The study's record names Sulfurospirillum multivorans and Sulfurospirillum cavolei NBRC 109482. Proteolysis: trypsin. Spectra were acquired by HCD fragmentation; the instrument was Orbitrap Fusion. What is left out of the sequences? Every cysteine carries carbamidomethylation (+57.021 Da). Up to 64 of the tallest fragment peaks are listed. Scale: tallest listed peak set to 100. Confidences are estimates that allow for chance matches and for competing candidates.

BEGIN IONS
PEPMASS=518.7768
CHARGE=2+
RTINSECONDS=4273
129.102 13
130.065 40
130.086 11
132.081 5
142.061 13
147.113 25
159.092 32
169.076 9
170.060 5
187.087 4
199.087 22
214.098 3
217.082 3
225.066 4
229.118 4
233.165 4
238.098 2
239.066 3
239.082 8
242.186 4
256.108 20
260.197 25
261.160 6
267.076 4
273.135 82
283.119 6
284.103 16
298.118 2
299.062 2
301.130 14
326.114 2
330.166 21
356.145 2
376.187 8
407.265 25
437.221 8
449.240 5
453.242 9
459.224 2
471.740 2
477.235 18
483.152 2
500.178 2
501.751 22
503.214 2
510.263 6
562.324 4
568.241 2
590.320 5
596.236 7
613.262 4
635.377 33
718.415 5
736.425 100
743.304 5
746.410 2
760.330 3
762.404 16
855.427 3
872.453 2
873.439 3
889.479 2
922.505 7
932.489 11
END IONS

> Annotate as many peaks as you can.
y1 +K 147.113, y2 +L 260.197, y3 +F 407.265, y5 +DI 635.377, y6 +T 736.425, y7 +W 922.505, b2 +NW 301.130, y1-H2O 129.102, y1-NH3 130.086, y2-H2O 242.186, y6-H2O 718.415, y7-NH3++ 453.242, b2-H2O 283.119, b2-NH3 284.103, b4-NH3 500.178, b5-NH3 613.262, b6-NH3 760.330, a2 273.135, parent-NH3++ 510.263, int TD 217.082, int DI 229.118, int IF-CO 233.165, int IF 261.160, int TDI 330.166, int DIF 376.187, int TDIF 477.235, W immonium 159.092

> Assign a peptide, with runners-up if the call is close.
NWTDIFLK 99%